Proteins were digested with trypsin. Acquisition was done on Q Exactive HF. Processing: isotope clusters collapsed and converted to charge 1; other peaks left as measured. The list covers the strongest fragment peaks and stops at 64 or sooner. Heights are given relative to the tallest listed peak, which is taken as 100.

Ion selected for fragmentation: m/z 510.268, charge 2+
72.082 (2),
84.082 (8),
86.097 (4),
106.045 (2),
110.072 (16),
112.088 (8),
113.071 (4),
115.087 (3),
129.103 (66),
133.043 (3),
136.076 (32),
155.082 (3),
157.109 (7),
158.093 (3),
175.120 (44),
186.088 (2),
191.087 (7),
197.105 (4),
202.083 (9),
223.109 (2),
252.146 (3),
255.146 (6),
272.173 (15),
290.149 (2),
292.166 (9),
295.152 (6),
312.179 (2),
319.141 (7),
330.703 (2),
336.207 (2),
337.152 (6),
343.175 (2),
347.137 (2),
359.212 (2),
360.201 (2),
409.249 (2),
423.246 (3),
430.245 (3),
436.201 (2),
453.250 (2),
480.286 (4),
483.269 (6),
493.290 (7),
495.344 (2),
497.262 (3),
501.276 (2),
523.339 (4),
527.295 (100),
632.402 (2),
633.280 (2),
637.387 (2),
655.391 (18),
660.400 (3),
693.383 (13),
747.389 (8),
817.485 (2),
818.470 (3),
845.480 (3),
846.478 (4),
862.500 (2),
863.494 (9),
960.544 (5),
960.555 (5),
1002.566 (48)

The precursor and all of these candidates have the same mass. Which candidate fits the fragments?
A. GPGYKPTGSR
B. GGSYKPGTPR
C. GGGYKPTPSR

B.

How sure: 0.99
Peak labels:
* 175.120 = y1
* 272.173 = y2
* 430.245 = y4
* 527.295 = y5
* 655.391 = y6
* 453.250 = y8(2+)
* 202.083 = b3
* 157.109 = y1-18
* 158.093 = y1-17
* 255.146 = y2-17
* 637.387 = y6-18
* 347.137 = b4-18
* 155.082 = int. PG
* 292.166 = int. YK
* 84.082 = imm. K-17
* 112.088 = imm. R-17
* 136.076 = imm. Y